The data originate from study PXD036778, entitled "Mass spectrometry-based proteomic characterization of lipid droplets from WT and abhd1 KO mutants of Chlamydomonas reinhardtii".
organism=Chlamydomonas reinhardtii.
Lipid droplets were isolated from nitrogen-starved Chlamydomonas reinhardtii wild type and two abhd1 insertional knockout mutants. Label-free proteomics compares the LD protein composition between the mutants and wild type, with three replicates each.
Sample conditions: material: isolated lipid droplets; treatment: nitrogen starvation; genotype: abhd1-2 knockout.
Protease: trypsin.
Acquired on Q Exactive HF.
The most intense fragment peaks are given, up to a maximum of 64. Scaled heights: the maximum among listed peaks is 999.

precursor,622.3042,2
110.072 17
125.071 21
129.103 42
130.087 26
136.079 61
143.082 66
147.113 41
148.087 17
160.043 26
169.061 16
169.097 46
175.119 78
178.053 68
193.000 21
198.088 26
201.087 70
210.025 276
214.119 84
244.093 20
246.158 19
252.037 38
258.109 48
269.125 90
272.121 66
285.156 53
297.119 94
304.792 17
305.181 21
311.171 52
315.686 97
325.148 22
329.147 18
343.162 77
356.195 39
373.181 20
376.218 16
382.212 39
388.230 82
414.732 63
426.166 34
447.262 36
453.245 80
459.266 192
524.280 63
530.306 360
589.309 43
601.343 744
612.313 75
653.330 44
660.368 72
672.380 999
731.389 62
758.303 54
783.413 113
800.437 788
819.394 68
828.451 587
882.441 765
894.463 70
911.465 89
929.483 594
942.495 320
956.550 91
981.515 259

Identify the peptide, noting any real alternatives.
EGGAEQAAAAAAAR
Reliability: 99%

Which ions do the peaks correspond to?
175.119: y1 +R, 246.158: y2 +A, 388.230: y4 +AA, 459.266: y5 +A, 530.306: y6 +A, 601.343: y7 +A, 672.380: y8 +A, 800.437: y9 +Q, 929.483: y10 +E, 244.093: b3 +EGG, 783.413: y9-NH3, 911.465: y10-H2O, 169.061: b2-H2O, 297.119: b4-H2O, 426.166: b5-H2O, 143.082: int(AA), 201.087: int(AE), 214.119: int(AAA), 258.109: int(EQ), 285.156: int(AAAA), 329.147: int(AEQ)

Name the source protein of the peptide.
Uncharacterized protein (CHLRE_05g232752v5, A0A2K3DRW2), residues 417 to 430.

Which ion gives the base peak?
Peak m/z 672.380 -> y8: the last 8 residues (AAAAAAAR), charge 1+.